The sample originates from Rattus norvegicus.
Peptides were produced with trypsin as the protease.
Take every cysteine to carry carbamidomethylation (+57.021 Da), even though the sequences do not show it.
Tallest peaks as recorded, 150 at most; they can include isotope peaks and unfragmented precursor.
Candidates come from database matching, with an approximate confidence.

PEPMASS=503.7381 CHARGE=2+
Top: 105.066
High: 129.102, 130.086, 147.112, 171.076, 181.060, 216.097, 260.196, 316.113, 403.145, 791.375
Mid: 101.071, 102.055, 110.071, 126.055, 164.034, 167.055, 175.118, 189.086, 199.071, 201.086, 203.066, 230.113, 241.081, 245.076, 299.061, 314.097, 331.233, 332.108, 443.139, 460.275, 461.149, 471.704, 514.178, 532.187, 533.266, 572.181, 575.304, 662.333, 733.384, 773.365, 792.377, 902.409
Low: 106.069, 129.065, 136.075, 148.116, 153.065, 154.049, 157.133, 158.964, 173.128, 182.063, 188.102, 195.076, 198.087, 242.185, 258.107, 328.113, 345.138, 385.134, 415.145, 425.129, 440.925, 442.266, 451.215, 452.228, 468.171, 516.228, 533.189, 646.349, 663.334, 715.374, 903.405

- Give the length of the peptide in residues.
  9 amino acid residues.

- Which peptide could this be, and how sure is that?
  SQESDEAIK [confident, 99%]

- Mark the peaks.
  - 101.07: Q immonium
- 102.06: E immonium
- 129.10: y1-H2O
- 130.09: y1-NH3
- 147.11: y1
- 148.12: y1 isotope
- 188.10: a2
- 198.09: b2-H2O
- 199.07: b2-NH3
- 216.10: b2
- 242.19: y2-H2O
- 260.20: y2
- 314.10: internal ESD-H2O
- 316.11: internal DEA
- 328.11: b3-NH3
- 331.23: y3
- 332.11: internal ESD
- 345.14: b3
- 403.15: internal SDEA
- 415.15: b4-NH3
- 442.27: y4-H2O
- 451.22: y8-H2O++
- 460.28: y4
- 461.15: internal ESDE
- 575.30: y5
- 662.33: y6
- 663.33: y6 isotope
- 773.37: y7-H2O
- 791.38: y7
- 792.38: y7 isotope
- 902.41: y8-NH3
- 903.41: y8-NH3 isotope

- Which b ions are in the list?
  b2 and b3.